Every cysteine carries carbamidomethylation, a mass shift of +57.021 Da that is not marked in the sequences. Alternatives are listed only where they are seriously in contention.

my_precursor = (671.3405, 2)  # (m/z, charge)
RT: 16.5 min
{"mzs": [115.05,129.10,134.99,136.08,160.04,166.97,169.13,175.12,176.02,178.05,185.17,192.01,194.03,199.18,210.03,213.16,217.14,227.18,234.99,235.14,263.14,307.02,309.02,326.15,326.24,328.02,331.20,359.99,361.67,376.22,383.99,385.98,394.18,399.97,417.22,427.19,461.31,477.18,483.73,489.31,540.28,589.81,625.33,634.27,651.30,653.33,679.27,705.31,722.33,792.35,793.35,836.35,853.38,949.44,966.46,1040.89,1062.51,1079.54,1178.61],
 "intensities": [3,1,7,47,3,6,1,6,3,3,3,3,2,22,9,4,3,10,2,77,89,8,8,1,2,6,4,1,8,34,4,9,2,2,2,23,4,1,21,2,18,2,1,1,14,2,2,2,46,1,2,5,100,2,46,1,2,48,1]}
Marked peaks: 175.12 (y1 +R) | 853.38 (y7) | 427.19 (y7^2) | 966.46 (y8 +L) | 483.73 (y8^2) | 1079.54 (y9 +I) | 540.28 (y9^2) | 1178.61 (y10 +V) | 589.81 (y10^2) | 263.14 (b2 +YV) | 376.22 (b3 +I) | 489.31 (b4 +L) | 836.35 (y7-NH3) | 949.44 (y8-NH3) | 1062.51 (y9-NH3) | 235.14 (a2) | 461.31 (a4) | 185.17 (int. VI-CO) | 199.18 (int. IL-CO) | 213.16 (int. VI) | 227.18 (int. IL) | 326.24 (int. VIL) | 136.08 (imm. Y)
Leading candidate: YVILDM(+15.99)HHAAR
How sure: likely
Observed mass: 1340.666 Da

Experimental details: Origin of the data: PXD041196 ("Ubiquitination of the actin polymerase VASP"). This sample is of Homo sapiens origin. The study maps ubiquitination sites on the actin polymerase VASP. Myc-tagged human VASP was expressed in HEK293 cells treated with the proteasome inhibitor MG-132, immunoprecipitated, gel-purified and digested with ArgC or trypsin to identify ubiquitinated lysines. The sample: strain: HEK293; material: immunoprecipitated Myc-VASP gel band; genotype: overexpression of Myc-tagged human VASP; treatment: MG-132; dose: 10 µM; time: 1 h; extract: Myc immunoprecipitation. Digestion of the proteins employed trypsin. The fragmentation method was HCD, and the measurements were made on Q Exactive HF.